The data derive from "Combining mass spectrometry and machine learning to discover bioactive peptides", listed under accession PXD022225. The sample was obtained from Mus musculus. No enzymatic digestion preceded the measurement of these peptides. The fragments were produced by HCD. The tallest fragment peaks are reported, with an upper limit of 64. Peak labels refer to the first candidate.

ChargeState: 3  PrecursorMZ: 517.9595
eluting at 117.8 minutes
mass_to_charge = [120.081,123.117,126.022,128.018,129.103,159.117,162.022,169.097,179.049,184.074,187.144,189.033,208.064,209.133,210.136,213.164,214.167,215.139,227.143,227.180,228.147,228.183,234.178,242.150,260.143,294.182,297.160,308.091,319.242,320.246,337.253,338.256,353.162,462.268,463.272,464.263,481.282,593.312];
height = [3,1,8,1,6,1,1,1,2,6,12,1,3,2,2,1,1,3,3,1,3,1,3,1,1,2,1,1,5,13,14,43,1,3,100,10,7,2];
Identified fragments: 294.182 y2 +KF, 593.312 y5 +PAM, 297.160 y5++, 215.139 b2 +TL, 187.144 a2, 120.081 Imm-F
Peptide: TLLQKLDFPAMKF
P(correct): 90%
PTMs: none
Molecular formula: C74H118N16O18S
Mass error: +2.3 ppm
Protein's organism: Mus musculus
Residues whose order the peaks leave open: T1-L2, L3-F8, P9-M11, K12-F13